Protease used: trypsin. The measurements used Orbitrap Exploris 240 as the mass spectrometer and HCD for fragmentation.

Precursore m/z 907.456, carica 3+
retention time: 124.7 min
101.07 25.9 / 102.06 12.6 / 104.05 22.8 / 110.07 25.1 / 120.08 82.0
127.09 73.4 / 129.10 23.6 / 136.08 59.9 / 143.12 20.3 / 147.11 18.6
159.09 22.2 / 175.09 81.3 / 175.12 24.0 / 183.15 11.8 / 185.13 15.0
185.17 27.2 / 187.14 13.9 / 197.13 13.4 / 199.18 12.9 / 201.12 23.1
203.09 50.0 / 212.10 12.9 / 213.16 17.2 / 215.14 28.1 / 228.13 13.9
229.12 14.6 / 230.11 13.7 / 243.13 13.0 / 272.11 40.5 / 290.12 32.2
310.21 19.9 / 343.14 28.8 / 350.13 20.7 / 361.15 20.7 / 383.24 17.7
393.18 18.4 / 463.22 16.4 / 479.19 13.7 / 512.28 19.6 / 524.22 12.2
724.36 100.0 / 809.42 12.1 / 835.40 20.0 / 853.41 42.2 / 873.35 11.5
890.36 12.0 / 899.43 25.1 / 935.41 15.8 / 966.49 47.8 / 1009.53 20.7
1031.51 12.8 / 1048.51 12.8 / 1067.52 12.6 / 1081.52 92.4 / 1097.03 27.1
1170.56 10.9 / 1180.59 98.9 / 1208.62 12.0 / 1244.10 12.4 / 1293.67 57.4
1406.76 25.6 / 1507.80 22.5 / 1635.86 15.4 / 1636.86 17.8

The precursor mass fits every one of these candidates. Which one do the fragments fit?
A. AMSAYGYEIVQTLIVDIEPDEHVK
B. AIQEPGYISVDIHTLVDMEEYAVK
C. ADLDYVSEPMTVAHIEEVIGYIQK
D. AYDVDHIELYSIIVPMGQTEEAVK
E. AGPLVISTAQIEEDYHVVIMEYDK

Answer A: AMSAYGYEIVQTLIVDIEPDEHVK. b and y ions that find a matching peak: 17 for A, 2 for B, 1 for C, 2 for D and 2 for E.

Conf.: near certain, 99%
Ions assigned: 101.07: immonium Q | 102.06: immonium E | 104.05: immonium M | 110.07: immonium H | 129.10: y1-H2O+ | 136.08: immonium Y | 147.11: y1+ | 175.09: a2+ | 185.17: int. IV-CO | 187.14: int. TL-CO | 197.13: int. TL-H2O | 201.12: int. DI-CO | 203.09: b2+ | 212.10: int. QT-H2O | 213.16: int. IV | 215.14: int. TL | 228.13: int. VQ | 229.12: int. DI | 230.11: int. QT | 243.13: int. EI | 272.11: b3-H2O+ | 290.12: b3+ | 343.14: b4-H2O+ | 350.13: int. GYE | 361.15: b4+ | 383.24: y3+ | 463.22: int. GYEI | 512.28: y4+ | 524.22: b5+ | 724.36: y6+ | 809.42: y14-H2O++ | 835.40: y7-H2O+ | 853.41: y7+ | 873.35: b8+ | 966.49: y8+ | 1081.52: y9+ | 1180.59: y10+ | 1293.67: y11+ | 1406.76: y12+ | 1507.80: y13+ | 1635.86: y14+ | 1636.86: y14+ 13C